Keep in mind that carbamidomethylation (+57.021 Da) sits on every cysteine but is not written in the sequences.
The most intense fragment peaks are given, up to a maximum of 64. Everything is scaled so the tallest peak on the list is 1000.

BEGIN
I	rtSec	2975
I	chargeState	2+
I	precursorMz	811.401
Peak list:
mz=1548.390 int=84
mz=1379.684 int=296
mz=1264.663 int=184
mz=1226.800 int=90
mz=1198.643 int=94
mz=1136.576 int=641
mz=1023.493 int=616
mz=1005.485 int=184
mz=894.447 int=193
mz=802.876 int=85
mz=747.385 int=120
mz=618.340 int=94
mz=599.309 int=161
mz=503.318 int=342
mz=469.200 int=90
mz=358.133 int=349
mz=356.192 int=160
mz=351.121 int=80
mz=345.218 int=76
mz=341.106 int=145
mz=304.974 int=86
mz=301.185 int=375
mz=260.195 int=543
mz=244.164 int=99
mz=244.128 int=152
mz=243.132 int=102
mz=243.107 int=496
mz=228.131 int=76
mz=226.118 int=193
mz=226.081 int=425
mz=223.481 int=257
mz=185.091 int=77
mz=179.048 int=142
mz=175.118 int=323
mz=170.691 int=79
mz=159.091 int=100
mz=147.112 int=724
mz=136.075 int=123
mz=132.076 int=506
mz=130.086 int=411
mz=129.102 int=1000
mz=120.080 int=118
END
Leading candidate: NQDKLEFEDGSVLK, firm
Theoretical neutral mass: 1620.7995 Da
Explained intensity: 71%
From protein: Ubiquitin carboxyl-terminal hydrolase isozyme L1 (Uchl1, Q9R0P9)
Species: Mus musculus
Precursor neutral mass: 1620.787 Da
Peak assignments: 120.080: immonium F; 129.102: y1-H2O+; 130.086: y1-NH3+; 147.112: y1+; 226.081: b2-NH3+; 243.107: b2+; 243.132: int. LE; 244.128: int. DK; 260.195: y2+; 341.106: b3-NH3+; 358.133: b3+; 469.200: b4-NH3+; 503.318: y5+; 599.309: b5+; 618.340: y6+; 747.385: y7+; 802.876: parent-NH3++; 894.447: y8+; 1005.485: y9-H2O+; 1023.493: y9+; 1136.576: y10+; 1264.663: y11+; 1379.684: y12+

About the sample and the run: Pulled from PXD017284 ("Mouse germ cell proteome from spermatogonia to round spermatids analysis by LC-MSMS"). The sample derives from Mus musculus. Experimental condition: material: male germ cells; fraction: fraction 2. Proteolytic enzyme: trypsin. Fragmentation was carried out by HCD, with Q Exactive HF as the instrument.